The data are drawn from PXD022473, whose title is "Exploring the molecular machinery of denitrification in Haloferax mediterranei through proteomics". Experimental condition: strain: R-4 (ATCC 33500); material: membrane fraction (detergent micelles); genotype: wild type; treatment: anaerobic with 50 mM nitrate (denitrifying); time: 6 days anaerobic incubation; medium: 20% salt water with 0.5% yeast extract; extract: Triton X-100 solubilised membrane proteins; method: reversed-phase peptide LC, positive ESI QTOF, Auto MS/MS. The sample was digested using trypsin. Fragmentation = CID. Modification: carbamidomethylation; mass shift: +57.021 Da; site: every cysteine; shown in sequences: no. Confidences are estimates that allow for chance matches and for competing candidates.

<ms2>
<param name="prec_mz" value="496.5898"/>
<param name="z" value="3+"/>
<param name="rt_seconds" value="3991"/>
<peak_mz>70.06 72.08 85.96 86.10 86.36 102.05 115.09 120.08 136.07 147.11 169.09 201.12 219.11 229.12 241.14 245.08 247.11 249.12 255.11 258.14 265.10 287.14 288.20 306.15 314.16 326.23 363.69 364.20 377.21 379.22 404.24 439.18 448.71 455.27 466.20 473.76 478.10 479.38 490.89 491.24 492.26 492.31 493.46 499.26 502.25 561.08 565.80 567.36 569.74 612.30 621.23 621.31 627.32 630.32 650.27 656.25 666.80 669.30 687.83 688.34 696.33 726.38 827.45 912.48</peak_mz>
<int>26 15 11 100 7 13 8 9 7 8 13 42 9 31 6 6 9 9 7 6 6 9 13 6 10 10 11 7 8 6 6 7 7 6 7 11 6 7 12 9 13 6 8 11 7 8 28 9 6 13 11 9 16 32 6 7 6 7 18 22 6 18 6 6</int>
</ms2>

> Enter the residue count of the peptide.
Its length is 13 residues.

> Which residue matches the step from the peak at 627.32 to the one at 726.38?
The residue mass of valine (V) is 99.07, which matches the gap of 99.06.

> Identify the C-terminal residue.
Arginine (R).

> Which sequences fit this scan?
  LDEFASVVSHDLR [firm, 99%]

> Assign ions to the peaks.
- 86.10: Imm-L/I
- 201.12: a2
- 630.32: y11++
- 229.12: b2
- 565.80: y10++
- 688.34: y12++ isotope
- 687.83: y12++
- 726.38: y6
- 627.32: y5
- 72.08: Imm-V
- 492.26: y9++
- 288.20: y2
- 314.16: y5++
- 120.08: Imm-F
- 621.31: y11-H2O++
- 912.48: y8
- 258.14: int ASV

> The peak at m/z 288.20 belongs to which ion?
The m/z 288.20 peak is y2, meaning the last 2 residues (LR), charge 1+.

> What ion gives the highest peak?
The m/z 86.10 peak is Imm-L/I, meaning the immonium ion of leucine or isoleucine.

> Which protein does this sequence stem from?
histidine kinase (baeS, I3R5J9), residues 447 to 459 (shared; other genes: 1).

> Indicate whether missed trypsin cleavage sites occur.
It has none.